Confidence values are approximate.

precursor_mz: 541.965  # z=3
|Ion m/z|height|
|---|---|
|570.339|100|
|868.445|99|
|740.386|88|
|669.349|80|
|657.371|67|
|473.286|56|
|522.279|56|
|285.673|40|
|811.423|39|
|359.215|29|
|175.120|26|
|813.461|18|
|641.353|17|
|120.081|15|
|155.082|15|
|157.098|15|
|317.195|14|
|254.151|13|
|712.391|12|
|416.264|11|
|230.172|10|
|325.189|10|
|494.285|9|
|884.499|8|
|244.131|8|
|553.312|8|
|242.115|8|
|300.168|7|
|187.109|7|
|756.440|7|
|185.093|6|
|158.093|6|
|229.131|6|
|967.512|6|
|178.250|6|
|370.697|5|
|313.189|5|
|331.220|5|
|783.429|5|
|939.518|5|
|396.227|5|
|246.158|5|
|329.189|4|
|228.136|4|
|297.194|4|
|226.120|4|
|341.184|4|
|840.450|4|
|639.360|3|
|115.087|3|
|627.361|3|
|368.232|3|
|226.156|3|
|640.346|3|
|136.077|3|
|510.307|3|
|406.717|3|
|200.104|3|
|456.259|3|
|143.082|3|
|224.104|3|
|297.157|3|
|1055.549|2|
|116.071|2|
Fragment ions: [(175.120, "y1 +R"), (246.158, "y2 +A"), (317.195, "y3 +A"), (416.264, "y4 +V"), (473.286, "y5 +G"), (570.339, "y6 +P"), (285.673, "y6^2+"), (657.371, "y7 +S"), (329.189, "y7^2+"), (756.440, "y8 +V"), (813.461, "y9 +G"), (884.499, "y10 +A"), (359.215, "b1 +(tmt)-E"), (522.279, "b2 +Y"), (669.349, "b3 +F"), (740.386, "b4 +A"), (811.423, "b5 +A"), (868.445, "b6 +G"), (967.512, "b7 +V"), (158.093, "y1-NH3"), (229.131, "y2-NH3"), (300.168, "y3-NH3"), (456.259, "y5-NH3"), (553.312, "y6-NH3"), (639.360, "y7-H2O"), (640.346, "y7-NH3"), (331.220, "a1"), (494.285, "a2"), (641.353, "a3"), (712.391, "a4"), (783.429, "a5"), (840.450, "a6"), (939.518, "a7"), (115.087, "int(AA-CO)"), (143.082, "int(AA)"), (155.082, "int(PG)"), (157.098, "int(GV)"), (185.093, "int(SP)"), (187.109, "int(VS)"), (200.104, "int(AAG)"), (224.104, "int(SPG-H2O)"), (226.120, "int(GVS-H2O)"), (228.136, "int(AGV)"), (242.115, "int(SPG)"), (244.131, "int(GVS)"), (254.151, "int(PGV)"), (325.189, "int(PGVA)"), (341.184, "int(GVSP)"), (396.227, "int(PGVAA)"), (120.081, "immonium F"), (136.077, "immonium Y"), (230.172, "cleaved tag")]
Candidate sequences:
* (tmt)-EYFAAGVSPGVAAR (prob. 99%)
PTMs: a TMT 6/10/11-plex tag on the N-terminus; Chemical formula: C71[13C]4H115N18[15N]O21; From protein: Glutamyl-tRNA(Gln) amidotransferase subunit A (gatA, B8FXM3); Species: Desulfitobacterium hafniense; Neutral mass: 1622.873 Da; Residues the ladder does not order: none

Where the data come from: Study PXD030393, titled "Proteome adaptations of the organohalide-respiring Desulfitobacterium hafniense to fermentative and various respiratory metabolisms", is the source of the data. Origin (species): Desulfitobacterium hafniense DCB-2. Sample details: strain: DCB-2; material: cells; extract: OFF-Gel peptide fraction; fraction: 08. The peptides result from digestion with trypsin. Tandem mass spectra were obtained on Orbitrap Fusion Lumos by means of HCD fragmentation.